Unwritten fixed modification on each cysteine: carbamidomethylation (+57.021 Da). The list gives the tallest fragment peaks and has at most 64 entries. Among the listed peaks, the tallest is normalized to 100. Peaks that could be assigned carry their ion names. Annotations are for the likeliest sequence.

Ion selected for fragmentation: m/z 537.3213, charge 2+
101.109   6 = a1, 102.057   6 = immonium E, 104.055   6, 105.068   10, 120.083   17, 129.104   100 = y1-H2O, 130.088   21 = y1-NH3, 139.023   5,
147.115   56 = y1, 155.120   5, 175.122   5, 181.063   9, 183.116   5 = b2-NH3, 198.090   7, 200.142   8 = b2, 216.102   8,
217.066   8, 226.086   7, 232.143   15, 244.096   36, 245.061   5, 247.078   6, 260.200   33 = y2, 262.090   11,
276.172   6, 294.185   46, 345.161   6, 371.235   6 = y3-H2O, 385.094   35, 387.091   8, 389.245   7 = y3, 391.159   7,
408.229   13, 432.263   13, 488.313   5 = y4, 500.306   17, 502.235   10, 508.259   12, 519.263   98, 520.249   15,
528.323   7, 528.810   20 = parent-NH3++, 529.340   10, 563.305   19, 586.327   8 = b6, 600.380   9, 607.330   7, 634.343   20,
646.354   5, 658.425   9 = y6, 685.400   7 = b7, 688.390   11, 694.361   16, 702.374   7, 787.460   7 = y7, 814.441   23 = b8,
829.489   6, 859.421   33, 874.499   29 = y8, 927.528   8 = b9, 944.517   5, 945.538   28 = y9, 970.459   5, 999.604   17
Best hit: KASEGIVEIK
How sure: firm
Mods: none; Monoisotopic mass: 1072.6128 Da; Error: +14.2 ppm; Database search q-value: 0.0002; Observed mass: 1072.628 Da; Residues whose order the peaks leave open: G5-I6
Probably co-isolated: MDTQAPLTAK (2+, m/z 538.28): b2 247.078, y5 529.340, y6 600.380, y8 829.489, y9 944.517

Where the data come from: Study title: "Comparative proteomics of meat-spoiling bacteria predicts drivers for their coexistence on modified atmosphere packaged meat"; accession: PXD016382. The sample: material: bacterial cells; medium: meat simulation medium; time: exponential growth phase. Digestion of the proteins employed trypsin. Instrument = Q Exactive HF-X; fragmentation = HCD.